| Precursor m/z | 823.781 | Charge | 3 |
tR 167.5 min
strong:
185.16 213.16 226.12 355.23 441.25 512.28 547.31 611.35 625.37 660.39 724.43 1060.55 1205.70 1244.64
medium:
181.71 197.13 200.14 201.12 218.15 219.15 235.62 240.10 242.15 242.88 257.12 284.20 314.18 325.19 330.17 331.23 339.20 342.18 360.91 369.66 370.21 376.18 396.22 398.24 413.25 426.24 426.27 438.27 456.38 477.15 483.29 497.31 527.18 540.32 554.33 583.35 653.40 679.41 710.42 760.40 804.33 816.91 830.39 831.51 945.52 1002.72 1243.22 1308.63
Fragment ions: 218.15 [y2+], 331.23 [y3+], 547.31 [y5+], 660.39 [y6+], 945.52 [y9+], 1060.55 [y10+], 1308.63 [y12+], 816.91 [y15++], 213.16 [b2+], 284.20 [b3+], 355.23 [b4+], 483.29 [b5+], 611.35 [b6+], 724.43 [b7+], 200.14 [y2-H2O+], 201.12 [y2-NH3+], 1244.64 [y12-CH4SO+], 185.16 [a2+], 583.35 [a6+], 242.15 [int. VAA], 325.19 [int. PQV], 330.17 [int. LTD], 339.20 [int. LPQ], 370.21 [int. QQL], 426.24 [int. PQVT], 438.27 [int. LPQV], 441.25 [int. AQQL]
Candidate: IVAAQQLLPQVTM[+15.9949]DDAVLTDIAK
Reliability: 99%
Modified residues: oxidation on M13 | Chemical formula: C108H185N27O36S | Share of listed intensity explained: 49% | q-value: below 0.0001 | Protein's organism: Chlorobaculum tepidum | Residues the ladder does not order: I1-V2, P9-V11, T12-M13, D15-V17, T19-D20, A22-K23

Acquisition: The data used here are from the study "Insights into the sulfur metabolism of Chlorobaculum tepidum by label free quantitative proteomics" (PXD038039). Organism of origin: Chlorobaculum tepidum TLS. Sample conditions: material: whole cell lysate; time: 20 hours post incubation. The peptides come from proteins digested with trypsin. The data were collected using HCD fragmentation.